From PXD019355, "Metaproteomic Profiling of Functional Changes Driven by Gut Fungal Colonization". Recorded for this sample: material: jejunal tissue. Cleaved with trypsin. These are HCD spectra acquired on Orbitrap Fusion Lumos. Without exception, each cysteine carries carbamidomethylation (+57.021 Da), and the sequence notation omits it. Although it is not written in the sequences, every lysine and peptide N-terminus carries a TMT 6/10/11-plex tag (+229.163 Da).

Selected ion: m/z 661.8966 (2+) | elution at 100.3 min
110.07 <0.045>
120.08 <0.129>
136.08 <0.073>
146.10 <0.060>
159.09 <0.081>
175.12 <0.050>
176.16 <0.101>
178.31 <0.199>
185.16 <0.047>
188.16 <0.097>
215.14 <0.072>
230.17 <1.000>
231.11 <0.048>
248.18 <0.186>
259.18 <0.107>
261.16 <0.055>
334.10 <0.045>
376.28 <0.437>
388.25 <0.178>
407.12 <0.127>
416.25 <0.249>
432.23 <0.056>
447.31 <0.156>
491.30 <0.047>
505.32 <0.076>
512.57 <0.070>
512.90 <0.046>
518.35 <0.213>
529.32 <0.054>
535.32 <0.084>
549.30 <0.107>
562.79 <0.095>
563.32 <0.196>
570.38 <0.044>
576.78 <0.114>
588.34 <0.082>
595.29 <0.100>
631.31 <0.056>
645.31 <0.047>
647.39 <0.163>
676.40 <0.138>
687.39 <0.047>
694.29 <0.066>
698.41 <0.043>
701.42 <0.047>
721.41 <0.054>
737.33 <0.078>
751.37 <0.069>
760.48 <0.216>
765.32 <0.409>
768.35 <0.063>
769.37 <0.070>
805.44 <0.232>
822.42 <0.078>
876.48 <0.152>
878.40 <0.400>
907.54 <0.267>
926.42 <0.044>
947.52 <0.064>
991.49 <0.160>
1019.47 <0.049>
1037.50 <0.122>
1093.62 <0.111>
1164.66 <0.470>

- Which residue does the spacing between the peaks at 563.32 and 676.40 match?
  Between the peaks lies a gap of 113.08, matching leucine or isoleucine (L/I), for which the residue mass is 113.08.

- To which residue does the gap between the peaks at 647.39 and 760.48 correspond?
  Observed difference: 113.09. Matching residue: leucine or isoleucine (L/I). Residue mass: 113.08.

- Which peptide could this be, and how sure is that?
  WFLEAAK, 99%

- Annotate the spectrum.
  376.28: y1 +K
447.31: y2 +A
518.35: y3 +A
647.39: y4 +E
760.48: y5 +L
907.54: y6 +F
416.25: b1 +W
563.32: b2 +F
676.40: b3 +L
805.44: b4 +E
876.48: b5 +A
947.52: b6 +A
388.25: a1
535.32: a2
120.08: imm(F)
159.09: imm(W)
230.17: tag ion

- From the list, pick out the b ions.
  b1, b2, b3, b4, b5 and b6.

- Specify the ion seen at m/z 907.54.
  The ion y6 accounts for m/z 907.54: the last 6 residues (FLEAAK), charge 1+.